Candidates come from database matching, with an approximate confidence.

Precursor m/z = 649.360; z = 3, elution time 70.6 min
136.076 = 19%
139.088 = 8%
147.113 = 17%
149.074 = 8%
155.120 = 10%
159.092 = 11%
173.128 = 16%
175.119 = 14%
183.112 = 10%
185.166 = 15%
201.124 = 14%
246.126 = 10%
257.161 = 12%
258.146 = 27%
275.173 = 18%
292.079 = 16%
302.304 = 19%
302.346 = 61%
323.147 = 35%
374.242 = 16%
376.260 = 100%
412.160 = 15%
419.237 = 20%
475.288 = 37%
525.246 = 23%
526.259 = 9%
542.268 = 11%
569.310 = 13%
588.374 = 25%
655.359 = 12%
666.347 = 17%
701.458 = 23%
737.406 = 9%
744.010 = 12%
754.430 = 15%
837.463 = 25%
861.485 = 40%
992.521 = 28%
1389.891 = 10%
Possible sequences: {"QNWLLVTVMC(cam)LITVQK": "99%"}
Mods: carbamidomethylation on C10 | Matched intensity: 53% | Bond coverage: 11 of 15 | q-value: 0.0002 | Source protein: Putative Cyclin 2 related protein (QR46_4516, A0A132NN56) | Position in protein: 137-152 | Species: Giardia duodenalis | Order not fixed by the main ion series: Q1-L4, T7-V8
Peaks accounted for: {"y7": 861.49, "y4": 475.29, "y8": 992.52, "y2-17": 258.15, "y5": 588.37, "b7-18": 837.46, "b4-17": 525.25, "y6": 701.46, "y2": 275.17, "y1": 147.11, "int. VT-28": 173.13, "int. MC(cam)": 292.08, "y3": 374.24, "b3-17": 412.16, "b6": 754.43, "int. VT": 201.12, "b5": 655.36, "y2-18": 257.16, "imm. W": 159.09, "b4": 542.27, "int. VT-18": 183.11, "b6-17": 737.41}

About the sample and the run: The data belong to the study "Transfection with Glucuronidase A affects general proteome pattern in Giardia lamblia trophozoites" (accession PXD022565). Biological source: Giardia duodenalis assemblage B. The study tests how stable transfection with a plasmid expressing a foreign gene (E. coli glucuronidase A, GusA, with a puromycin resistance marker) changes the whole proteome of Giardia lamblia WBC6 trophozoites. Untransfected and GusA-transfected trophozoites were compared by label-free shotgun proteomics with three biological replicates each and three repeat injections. Sample conditions: strain: WBC6; material: trophozoites; genotype: wild type (untransfected); medium: modified TYI-S-33. Digested with trypsin. Fragmentation: HCD; instrument: Q Exactive HF.